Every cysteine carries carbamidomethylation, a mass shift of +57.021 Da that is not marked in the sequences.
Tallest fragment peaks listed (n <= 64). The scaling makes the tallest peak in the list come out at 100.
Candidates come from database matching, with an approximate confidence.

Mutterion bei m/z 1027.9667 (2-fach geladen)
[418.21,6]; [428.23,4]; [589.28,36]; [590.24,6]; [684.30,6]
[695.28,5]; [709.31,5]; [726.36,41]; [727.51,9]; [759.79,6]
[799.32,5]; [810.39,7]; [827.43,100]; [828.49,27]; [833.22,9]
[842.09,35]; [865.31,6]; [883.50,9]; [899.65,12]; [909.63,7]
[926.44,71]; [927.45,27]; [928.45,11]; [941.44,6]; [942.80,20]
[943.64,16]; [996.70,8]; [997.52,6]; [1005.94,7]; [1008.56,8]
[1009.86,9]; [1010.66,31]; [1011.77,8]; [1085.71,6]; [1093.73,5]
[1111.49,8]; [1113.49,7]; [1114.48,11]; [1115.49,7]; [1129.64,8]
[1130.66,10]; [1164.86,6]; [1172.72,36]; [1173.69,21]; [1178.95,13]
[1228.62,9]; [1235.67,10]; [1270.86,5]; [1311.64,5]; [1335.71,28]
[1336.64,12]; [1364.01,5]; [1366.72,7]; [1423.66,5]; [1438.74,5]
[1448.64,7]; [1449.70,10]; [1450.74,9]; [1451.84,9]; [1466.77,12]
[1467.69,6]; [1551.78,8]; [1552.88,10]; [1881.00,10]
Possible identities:
  GISDMTDYFVVTHGNNER - 99%
Monoisotopic mass: 2053.9164 Da | Error: +1.2 ppm | Bonds covered: 12 of 17 | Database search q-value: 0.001 | Taxon: Staphylococcus aureus
What each peak is: 418.21 (y3) | 589.28 (y5) | 590.24 (y5 13C) | 709.31 (y6-NH3) | 726.36 (y6) | 727.51 (y6 13C) | 810.39 (y7-NH3) | 827.43 (y7) | 828.49 (y7 13C) | 842.09 (y14 2+) | 865.31 (b8-H2O) | 883.50 (b8) | 899.65 (y15 2+) | 926.44 (y8) | 927.45 (y8 13C) | 1008.56 (y9-NH3) | 1111.49 (b10-H2O) | 1129.64 (b10) | 1172.72 (y10) | 1173.69 (y10 13C) | 1228.62 (b11) | 1311.64 (b12-H2O) | 1335.71 (y11) | 1336.64 (y11 13C) | 1438.74 (a13) | 1448.64 (b13-H2O) | 1449.70 (b13-NH3) | 1450.74 (y12) | 1451.84 (y12 13C) | 1466.77 (b13) | 1467.69 (b13 13C) | 1551.78 (y13) | 1881.00 (b17)

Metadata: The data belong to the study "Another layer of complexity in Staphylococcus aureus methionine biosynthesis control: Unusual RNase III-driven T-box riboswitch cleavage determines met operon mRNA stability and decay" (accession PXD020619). Organism of origin: Staphylococcus aureus subsp. aureus str. Newman. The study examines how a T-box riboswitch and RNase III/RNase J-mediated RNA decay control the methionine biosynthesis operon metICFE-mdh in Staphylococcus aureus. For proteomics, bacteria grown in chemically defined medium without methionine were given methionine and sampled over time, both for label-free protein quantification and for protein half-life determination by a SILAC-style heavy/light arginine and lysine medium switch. Enzymatic digestion was performed using trypsin. Low-resolution MS/MS; allow 0.5 m/z on fragment masses.